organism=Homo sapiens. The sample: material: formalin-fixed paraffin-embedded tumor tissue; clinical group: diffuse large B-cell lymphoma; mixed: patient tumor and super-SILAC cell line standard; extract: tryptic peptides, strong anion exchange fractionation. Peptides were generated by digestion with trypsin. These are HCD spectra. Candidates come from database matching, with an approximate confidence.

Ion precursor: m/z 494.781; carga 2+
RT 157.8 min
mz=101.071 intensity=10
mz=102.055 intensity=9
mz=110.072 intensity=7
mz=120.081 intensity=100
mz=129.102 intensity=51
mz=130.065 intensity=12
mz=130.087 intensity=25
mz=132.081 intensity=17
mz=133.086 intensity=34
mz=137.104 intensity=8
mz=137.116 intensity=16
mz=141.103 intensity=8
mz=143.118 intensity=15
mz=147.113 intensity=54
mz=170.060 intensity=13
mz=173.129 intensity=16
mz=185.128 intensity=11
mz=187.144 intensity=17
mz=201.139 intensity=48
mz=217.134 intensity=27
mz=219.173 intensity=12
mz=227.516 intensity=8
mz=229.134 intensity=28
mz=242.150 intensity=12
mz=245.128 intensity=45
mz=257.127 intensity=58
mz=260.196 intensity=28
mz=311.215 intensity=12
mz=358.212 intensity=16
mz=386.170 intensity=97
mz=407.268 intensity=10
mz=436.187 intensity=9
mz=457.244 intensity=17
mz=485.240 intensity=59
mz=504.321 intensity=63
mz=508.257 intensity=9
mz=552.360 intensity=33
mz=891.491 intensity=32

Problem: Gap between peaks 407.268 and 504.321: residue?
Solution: The distance between the peaks is 97.053, which fits the residue mass of proline (P), 97.053.

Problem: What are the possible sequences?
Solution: PC(+57.02)KVPFLK - highly likely

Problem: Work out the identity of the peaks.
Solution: 120.081: Imm-F; 504.321: y4; 147.113: y1; 129.102: y1-H2O; 260.196: y2; 130.087: y1-NH3; 358.212: PFL internal; 407.268: y3